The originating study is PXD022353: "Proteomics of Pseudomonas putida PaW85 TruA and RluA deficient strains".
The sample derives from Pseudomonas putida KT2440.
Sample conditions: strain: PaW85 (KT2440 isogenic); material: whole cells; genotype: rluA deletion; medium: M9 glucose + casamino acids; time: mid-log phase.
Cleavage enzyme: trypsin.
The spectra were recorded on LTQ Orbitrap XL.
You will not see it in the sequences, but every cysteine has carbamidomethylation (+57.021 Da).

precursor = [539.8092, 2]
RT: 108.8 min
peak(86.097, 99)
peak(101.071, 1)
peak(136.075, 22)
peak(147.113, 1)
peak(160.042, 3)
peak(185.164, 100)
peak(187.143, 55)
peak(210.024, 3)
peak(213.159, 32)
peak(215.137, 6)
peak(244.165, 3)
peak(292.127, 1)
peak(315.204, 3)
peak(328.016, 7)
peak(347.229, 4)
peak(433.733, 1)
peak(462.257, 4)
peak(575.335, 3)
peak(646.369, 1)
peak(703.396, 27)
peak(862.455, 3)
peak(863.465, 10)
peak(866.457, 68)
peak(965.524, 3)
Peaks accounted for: {"147.113": "y1", "347.229": "y3", "462.257": "y4", "575.335": "y5", "646.369": "y6", "703.396": "y7", "866.457": "y8", "433.733": "y8²⁺", "965.524": "y9", "213.159": "b2", "185.164": "a2", "292.127": "internal YGA", "86.097": "imm(L/I)", "136.075": "imm(Y)"}
Proposed sequence: IVYGALDTVK
Est. probability: 0.99
Mods: none
Mass error: -2.9 ppm
Matched intensity: 80%
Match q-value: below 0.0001
Source protein: Small ribosomal subunit protein uS7 (rpsG, Q88QN9)
Taxon: Pseudomonas putida
Observed mass: 1077.604 Da